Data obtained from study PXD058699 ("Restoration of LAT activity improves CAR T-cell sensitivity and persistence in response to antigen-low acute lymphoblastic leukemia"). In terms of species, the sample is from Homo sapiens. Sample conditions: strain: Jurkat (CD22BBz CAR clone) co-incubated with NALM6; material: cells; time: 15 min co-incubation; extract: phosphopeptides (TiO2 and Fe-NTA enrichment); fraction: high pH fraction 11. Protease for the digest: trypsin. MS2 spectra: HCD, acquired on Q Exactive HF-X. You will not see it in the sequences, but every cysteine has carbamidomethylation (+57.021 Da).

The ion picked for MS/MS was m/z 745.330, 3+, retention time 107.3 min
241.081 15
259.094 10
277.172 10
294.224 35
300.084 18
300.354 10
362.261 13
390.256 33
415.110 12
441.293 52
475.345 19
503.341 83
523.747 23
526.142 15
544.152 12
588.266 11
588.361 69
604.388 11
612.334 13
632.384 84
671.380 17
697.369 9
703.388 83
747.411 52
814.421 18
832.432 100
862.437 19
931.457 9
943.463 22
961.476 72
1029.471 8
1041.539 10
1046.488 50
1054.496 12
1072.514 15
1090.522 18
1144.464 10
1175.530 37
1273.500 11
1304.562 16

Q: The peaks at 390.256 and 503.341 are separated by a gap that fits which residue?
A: Observed difference: 113.085. Matching residue: leucine or isoleucine (L/I). Residue mass: 113.084.

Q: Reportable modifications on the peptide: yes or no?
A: Modified: yes (a heavy SILAC label on R1, phosphorylation on S8 and a heavy SILAC label on R17).

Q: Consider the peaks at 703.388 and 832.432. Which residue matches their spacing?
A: Taking the difference yields 129.044, in agreement with glutamate (E), residue mass 129.043.

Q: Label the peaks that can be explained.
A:
| m/z | ion |
|---|---|
| 241.081 | internal EE-H2O |
| 259.094 | internal EE |
| 277.172 | b2 |
| 294.224 | y2 |
| 362.261 | a3 |
| 390.256 | b3 |
| 441.293 | y3 |
| 475.345 | a4 |
| 503.341 | b4 |
| 523.747 | b9-H3PO4++ |
| 588.266 | b10-H3PO4++ |
| 588.361 | y4 |
| 604.388 | a5 |
| 632.384 | b5 |
| 703.388 | y5 |
| 747.411 | b6 |
| 814.421 | y6-H2O |
| 832.432 | y6 |
| 862.437 | b7 |
| 931.457 | b8-H3PO4 |
| 943.463 | y7-H2O |
| 961.476 | y7 |
| 1046.488 | b9-H3PO4 |
| 1072.514 | y8-H2O |
| 1090.522 | y8 |
| 1144.464 | b9 |
| 1175.530 | b10-H3PO4 |
| 1273.500 | b10 |
| 1304.562 | b11-H3PO4 |

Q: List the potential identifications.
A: {"R(+6)NLLEDDS(ph)DEEEDFFLR(+6)": 0.99}

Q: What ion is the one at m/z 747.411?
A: m/z 747.411 is identified as b6, representing the first 6 residues (RNLLED), charge 1+.

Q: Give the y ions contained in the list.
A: y2, y3, y4, y5, y6, y7 and y8.

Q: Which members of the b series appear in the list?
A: b2, b3, b4, b5, b6, b7, b9 and b10.

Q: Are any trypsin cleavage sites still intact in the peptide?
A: Missed sites: 0.